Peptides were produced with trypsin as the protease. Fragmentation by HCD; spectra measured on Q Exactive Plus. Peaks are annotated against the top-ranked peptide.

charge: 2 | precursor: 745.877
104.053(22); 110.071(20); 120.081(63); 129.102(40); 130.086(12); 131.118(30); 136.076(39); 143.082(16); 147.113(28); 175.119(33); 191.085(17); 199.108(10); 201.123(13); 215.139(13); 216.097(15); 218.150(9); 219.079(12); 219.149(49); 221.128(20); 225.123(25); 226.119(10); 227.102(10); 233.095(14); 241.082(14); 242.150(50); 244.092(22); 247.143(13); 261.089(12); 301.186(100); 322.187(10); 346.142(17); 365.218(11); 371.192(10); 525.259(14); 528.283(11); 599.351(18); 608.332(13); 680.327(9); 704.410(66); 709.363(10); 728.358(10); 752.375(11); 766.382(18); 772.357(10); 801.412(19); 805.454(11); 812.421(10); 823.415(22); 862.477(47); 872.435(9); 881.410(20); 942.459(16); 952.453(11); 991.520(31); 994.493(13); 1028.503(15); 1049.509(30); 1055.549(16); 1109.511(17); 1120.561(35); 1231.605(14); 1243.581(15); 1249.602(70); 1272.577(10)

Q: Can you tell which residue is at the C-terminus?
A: Arginine [R].

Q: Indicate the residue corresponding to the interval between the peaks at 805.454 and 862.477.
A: Gap of 57.023 observed, consistent with residue mass 57.021 for glycine (G).

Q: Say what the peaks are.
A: y1 +R (175.119), y6 (704.410), y7 +T (805.454), y8 +G (862.477), y9 +E (991.520), y10 +E (1120.561), y11 +E (1249.602), b2 +LQ (242.150), b3 +E (371.192), y12-H2O^2+ (680.327), b2-NH3 (225.123), F immonium (120.081)

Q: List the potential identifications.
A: LQEEEGTPFTAIR
Confidence: 99%
Further peaks fit a co-eluting peptide: TFTGEHVVALMPEAGSPQHAR/3 at m/z 745.70, with y7 (752.375), b7 (772.357), y8 (823.415), y9 (952.453), y10 (1049.509), b10 (1055.549)